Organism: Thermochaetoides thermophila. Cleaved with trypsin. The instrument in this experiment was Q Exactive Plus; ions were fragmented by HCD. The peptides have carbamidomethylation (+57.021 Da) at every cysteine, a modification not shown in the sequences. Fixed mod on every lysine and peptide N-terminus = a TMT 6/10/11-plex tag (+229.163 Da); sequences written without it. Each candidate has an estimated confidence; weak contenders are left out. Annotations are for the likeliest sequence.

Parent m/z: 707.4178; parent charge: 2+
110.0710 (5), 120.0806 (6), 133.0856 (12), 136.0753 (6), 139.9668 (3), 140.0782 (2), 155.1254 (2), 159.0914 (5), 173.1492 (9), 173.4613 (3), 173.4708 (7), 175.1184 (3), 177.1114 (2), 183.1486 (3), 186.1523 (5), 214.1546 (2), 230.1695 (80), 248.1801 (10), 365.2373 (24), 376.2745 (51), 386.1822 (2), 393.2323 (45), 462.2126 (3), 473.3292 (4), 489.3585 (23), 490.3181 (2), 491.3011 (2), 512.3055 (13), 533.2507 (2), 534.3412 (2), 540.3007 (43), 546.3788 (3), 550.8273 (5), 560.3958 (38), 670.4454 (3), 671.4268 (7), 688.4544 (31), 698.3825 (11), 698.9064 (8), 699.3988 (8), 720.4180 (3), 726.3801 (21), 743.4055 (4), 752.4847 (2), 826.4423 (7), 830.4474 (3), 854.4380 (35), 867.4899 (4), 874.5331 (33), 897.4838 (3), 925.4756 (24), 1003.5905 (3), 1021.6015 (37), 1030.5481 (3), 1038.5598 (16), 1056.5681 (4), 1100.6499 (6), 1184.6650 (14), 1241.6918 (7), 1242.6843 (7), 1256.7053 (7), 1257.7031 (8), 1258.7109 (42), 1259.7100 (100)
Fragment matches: 376.27: y1 +K, 489.36: y2 +L, 560.40: y3 +A, 688.45: y4 +Q, 874.53: y5 +W, 1021.60: y6 +F, 393.23: b1 +Y, 540.30: b2 +F, 726.38: b3 +W, 854.44: b4 +Q, 925.48: b5 +A, 1038.56: b6 +L, 670.45: y4-H2O, 671.43: y4-NH3, 365.24: a1, 512.31: a2, 698.38: a3, 826.44: a4, 897.48: a5, 698.91: parent-NH3++, 386.18: int. WQA, 462.21: int. FWQ, 533.25: int. FWQA, 120.08: immonium F, 136.08: immonium Y, 159.09: immonium W, 230.17: whole tag
Interpretation: YFWQALK
Probability: 99%
Chemical formula: C65[13C]8H106N12[15N]2O14 | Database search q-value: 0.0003 | From protein: Putative nicotinamide mononucleotide transmembrane transporter protein (CTHT_0050380, G0SD11) | Precursor neutral mass: 1412.821 Da